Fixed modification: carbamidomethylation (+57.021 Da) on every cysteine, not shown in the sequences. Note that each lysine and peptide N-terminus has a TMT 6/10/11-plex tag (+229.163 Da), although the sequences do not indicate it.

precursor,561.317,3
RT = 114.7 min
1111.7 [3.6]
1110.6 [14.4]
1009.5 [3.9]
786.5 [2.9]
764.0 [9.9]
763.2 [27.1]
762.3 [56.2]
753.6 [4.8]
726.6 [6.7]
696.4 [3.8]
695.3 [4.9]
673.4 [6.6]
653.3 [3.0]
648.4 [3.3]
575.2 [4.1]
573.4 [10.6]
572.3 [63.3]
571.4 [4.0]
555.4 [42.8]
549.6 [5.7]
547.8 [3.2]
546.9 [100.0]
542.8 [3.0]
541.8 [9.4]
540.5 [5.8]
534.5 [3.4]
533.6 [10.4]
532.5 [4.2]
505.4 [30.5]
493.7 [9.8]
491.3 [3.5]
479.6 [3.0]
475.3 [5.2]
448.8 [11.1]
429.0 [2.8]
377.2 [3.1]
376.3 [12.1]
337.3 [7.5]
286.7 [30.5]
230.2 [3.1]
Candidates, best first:
- HNNWDLTPVK | 99%
Formula: C71[13C]8H122N18[15N]2O20 | Calculated mass: 1680.9353 Da | Share of listed intensity explained: 64% | Backbone bonds with an ion: 5 of 9 | Protein match: Serum paraoxonase/lactonase 3 (Pon3, Q68FP2) | Organism: Rattus norvegicus | Order taken from the database: H1-D5
Peak labels: 546.9 = b7-H2O++ | 572.3 = y3 | 555.4 = p-H2O+++ | 286.7 = y3++ | 505.4 = b6++ | 1110.6 = b7 | 376.3 = y1 | 448.8 = b5++ | 573.4 = y3 13C | 337.3 = y4++ | 673.4 = y4 | 475.3 = y2 | 1009.5 = b6 | 1111.7 = b7 13C | 377.2 = y1 13C | 786.5 = y5

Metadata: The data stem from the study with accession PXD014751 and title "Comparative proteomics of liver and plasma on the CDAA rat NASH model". The analysed material came from Rattus norvegicus. Recorded for this sample: strain: Han Wistar (RjHan:WI); time: 12 weeks on diet; diet: CDAA and CSAA animals mixed in one TMT plex. Protease: trypsin. Fragmentation was carried out by CID, with Orbitrap Fusion Lumos as the instrument. The fragment scans are low resolution (about ±0.5 m/z).